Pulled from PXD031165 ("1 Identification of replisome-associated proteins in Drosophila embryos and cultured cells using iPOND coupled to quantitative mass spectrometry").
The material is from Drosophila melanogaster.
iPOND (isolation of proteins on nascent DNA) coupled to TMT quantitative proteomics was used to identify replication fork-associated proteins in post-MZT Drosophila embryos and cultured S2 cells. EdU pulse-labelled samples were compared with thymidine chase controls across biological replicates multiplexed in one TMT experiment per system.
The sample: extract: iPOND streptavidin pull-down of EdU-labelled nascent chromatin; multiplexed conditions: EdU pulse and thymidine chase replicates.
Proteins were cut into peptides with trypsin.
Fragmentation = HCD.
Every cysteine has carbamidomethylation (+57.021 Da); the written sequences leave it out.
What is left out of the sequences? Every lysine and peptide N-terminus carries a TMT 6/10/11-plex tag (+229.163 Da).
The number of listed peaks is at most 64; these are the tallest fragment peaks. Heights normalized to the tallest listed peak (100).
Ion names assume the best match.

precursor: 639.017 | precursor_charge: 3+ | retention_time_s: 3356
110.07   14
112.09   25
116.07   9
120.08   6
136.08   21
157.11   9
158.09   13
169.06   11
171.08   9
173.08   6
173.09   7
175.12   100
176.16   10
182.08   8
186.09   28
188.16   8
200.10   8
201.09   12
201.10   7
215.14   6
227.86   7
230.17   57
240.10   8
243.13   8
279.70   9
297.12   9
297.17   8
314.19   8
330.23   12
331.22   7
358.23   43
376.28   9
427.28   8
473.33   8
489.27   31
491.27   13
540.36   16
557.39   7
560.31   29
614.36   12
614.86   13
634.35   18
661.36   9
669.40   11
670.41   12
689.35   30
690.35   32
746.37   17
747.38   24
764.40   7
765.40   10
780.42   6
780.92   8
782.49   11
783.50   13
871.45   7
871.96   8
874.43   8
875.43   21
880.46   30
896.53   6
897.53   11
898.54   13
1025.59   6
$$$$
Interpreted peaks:
m/z 175.12: y1
m/z 331.22: y2
m/z 557.39: y4
m/z 358.23: b1
m/z 489.27: b2
m/z 560.31: b3
m/z 689.35: b4
m/z 746.37: b5
m/z 874.43: b6
m/z 157.11: y1-H2O
m/z 158.09: y1-NH3
m/z 314.19: y2-NH3
m/z 427.28: y3-NH3
m/z 540.36: y4-NH3
m/z 669.40: y5-NH3
m/z 782.49: y6-NH3
m/z 896.53: y7-NH3
m/z 330.23: a1
m/z 661.36: a4
m/z 112.09: immonium R-NH3
m/z 230.17: intact tag
Putative peptide: QMAEGQQNLELIRR (very strong, 99%)
Molecular formula: C77[13C]4H140N25[15N]O25S
Explained intensity: 48%
Backbone bonds with an ion: 9 of 13
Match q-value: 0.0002
Protein match: LYR motif-containing protein 4 homolog (bcn92, O46098)
Taxon: Drosophila melanogaster
Order not fixed by the main ion series: Q7-E10